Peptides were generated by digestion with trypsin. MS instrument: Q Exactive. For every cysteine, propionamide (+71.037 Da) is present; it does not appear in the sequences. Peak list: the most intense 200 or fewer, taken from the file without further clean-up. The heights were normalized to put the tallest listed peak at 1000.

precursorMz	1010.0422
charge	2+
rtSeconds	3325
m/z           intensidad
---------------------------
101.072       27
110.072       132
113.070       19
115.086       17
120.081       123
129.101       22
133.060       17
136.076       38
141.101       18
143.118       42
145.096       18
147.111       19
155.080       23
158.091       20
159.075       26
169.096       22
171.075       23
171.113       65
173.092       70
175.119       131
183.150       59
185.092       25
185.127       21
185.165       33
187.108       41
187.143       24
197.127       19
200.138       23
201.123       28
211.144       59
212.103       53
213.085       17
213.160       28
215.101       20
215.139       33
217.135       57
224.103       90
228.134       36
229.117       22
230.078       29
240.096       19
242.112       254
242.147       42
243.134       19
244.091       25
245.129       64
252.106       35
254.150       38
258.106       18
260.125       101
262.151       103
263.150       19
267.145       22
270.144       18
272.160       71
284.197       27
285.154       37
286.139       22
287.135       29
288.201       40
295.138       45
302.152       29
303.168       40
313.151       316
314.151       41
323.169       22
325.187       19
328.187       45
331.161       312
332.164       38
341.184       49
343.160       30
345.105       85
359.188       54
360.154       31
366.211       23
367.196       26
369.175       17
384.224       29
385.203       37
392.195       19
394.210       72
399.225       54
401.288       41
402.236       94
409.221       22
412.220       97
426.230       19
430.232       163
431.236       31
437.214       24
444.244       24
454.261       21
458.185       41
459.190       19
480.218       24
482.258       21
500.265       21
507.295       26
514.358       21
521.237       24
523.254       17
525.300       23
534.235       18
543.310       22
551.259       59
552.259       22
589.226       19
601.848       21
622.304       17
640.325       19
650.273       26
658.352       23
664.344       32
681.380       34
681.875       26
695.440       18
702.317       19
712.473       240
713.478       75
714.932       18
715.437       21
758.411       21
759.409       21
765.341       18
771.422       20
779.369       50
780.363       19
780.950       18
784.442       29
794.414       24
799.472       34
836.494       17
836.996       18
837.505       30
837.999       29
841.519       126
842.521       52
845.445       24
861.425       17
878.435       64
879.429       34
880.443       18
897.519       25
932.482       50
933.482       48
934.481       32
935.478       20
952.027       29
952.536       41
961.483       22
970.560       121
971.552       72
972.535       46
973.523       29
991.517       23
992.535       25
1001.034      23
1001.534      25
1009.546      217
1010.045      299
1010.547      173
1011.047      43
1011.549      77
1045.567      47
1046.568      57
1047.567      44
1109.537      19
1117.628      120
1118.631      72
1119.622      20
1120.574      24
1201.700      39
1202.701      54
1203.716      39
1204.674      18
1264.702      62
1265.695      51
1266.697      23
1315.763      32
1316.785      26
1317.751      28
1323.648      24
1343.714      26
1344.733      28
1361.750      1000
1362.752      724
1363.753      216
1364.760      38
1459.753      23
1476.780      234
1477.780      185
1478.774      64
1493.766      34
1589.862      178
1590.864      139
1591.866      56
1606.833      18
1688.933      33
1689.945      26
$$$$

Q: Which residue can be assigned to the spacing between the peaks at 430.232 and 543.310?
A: Peak-to-peak difference 113.078; matches leucine or isoleucine (L/I), residue mass 113.084.

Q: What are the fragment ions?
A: 120.08 [immonium F] | 143.12 [int(AV-CO)] | 145.10 [int(TA-CO)] | 155.08 [int(TA-H2O)] | 158.09 [y1-NH3] | 159.08 [b2] | 171.11 [int(AV)] | 173.09 [int(TA)] | 175.12 [y1] | 185.17 [int(VL-CO)] | 187.14 [int(TL-CO)] | 197.13 [int(TL-H2O)] | 201.12 [int(LD-CO)] | 213.16 [int(VL)] | 215.14 [int(TL)] | 217.14 [int(PF-CO)] | 229.12 [int(LD)] | 242.11 [b3-H2O] | 245.13 [int(PF)] | 254.15 [int(TAV-H2O)] | 260.13 [b3] | 272.16 [int(TAV)] | 284.20 [int(AVL)] | 288.20 [y2] | 303.17 [a4] | 313.15 [b4-H2O] | 328.19 [int(VLD)] | 331.16 [b4] | 332.16 [b4 13C] | 360.15 [int(DPF)] | 399.23 [int(AVLD)] | 401.29 [y3] | 402.24 [a5] | 412.22 [b5-H2O] | 430.23 [b5] | 431.24 [b5 13C] | 521.24 [int(PFFE)] | 525.30 [b6-H2O] | 543.31 [b6] | 640.33 [b7-H2O] | 681.38 [y11++] | 695.44 [y6-NH3] | 712.47 [y6] | 713.48 [y6 13C] | 841.52 [y7] | 842.52 [y7 13C] | 970.56 [y8] | 1001.03 [precursor-H2O++] | 1001.53 [precursor-H2O++ 13C] | 1010.05 [precursor++] | 1010.55 [precursor++ 13C] | 1011.05 [precursor++ 13C2] | 1011.55 [precursor++ 13C3] | 1117.63 [y9] | 1118.63 [y9 13C] | 1264.70 [y10] | 1265.70 [y10 13C] | 1266.70 [y10 13C2] | 1344.73 [y11-NH3] | 1361.75 [y11] | 1362.75 [y11 13C] | 1363.75 [y11 13C2] | 1364.76 [y11 13C3] | 1459.75 [y12-NH3] | 1476.78 [y12] | 1477.78 [y12 13C] | 1478.77 [y12 13C2] | 1589.86 [y13] | 1590.86 [y13 13C] | 1591.87 [y13 13C2] | 1688.93 [y14] | 1689.95 [y14 13C]

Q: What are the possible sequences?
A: ASTAVLDPFFEEPTLIIR - 0.99

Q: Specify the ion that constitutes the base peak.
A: It is y11 at m/z 1361.750: the last 11 residues (PFFEEPTLIIR), charge 1+.

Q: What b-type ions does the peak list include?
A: b2, b3, b4, b5 and b6.

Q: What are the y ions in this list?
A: y1, y2, y3, y6, y7, y8, y9, y10, y11, y12, y13 and y14.